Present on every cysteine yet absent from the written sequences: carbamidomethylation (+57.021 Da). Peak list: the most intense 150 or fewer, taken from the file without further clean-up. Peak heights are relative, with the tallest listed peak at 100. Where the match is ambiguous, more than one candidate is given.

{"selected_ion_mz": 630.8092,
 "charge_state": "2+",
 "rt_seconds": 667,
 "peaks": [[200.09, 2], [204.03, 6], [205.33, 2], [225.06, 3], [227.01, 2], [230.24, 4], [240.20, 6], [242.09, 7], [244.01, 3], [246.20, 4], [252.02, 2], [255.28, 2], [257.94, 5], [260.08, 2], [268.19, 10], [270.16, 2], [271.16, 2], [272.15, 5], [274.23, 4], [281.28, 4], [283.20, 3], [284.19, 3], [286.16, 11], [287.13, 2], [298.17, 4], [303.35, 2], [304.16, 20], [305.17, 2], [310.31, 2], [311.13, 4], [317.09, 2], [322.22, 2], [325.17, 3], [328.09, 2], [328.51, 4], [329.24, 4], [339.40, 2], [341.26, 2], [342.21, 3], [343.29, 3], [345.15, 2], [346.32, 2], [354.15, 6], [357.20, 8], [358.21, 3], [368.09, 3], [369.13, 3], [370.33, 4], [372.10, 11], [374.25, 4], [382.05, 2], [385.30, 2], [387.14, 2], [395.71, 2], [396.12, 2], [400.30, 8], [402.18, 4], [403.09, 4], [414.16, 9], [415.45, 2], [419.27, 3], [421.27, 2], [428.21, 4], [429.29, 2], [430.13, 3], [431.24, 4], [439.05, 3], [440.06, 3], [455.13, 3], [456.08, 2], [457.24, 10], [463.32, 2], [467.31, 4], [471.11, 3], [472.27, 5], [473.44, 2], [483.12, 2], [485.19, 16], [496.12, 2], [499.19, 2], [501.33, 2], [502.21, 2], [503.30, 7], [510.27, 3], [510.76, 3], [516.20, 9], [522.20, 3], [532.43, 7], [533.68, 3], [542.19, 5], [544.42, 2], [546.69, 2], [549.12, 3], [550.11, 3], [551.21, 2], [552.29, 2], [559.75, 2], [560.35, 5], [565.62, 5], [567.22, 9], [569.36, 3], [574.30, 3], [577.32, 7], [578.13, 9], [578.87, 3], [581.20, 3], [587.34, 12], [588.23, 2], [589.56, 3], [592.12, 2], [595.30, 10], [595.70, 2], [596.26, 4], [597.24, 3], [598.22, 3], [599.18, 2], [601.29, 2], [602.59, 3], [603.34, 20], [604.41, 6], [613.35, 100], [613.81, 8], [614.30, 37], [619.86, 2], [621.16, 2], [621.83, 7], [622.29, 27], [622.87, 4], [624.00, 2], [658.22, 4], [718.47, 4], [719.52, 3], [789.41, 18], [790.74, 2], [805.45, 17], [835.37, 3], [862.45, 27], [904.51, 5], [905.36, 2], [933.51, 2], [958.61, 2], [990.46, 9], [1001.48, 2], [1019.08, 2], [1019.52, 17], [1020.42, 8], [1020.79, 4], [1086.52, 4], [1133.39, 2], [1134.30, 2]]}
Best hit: LQDDADATQKR
How sure: 0.99
Competing matches: none found
Calculated mass: 1259.6106 Da
Bond coverage: 9 of 10
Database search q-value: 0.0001
Precursor neutral mass: 1259.604 Da
Peak identities:
- 303.35: y2
- 431.24: y3
- 532.43: y4
- 603.34: y5
- 718.47: y6
- 789.41: y7
- 904.51: y8
- 1019.52: y9
- 242.09: b2
- 357.20: b3
- 472.27: b4
- 658.22: b6
- 1086.52: b10
- 286.16: y2-NH3
- 414.16: y3-NH3
- 1001.48: y9-H2O
- 225.06: b2-NH3
- 455.13: b4-NH3
- 329.24: a3
- 358.21: b3 isotope
- 473.44: b4 isotope
- 604.41: y5 isotope
- 905.36: y8 isotope
- 1020.42: y9 isotope

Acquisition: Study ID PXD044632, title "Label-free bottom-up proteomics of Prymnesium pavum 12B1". The sample was prepared from Prymnesium parvum. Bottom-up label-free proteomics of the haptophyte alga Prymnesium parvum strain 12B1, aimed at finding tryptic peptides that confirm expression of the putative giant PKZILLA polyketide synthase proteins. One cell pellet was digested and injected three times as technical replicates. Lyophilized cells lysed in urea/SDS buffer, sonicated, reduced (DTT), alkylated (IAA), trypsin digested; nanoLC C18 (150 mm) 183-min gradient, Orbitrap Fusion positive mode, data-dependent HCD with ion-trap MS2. Recorded for this sample: strain: 12B1; material: lyophilized cell pellet; extract: tryptic peptides (urea/SDS lysate). Proteins were digested with trypsin. MS/MS on Orbitrap Fusion, fragmentation by CID. Fragment masses are of low resolution, good to about 0.5 m/z.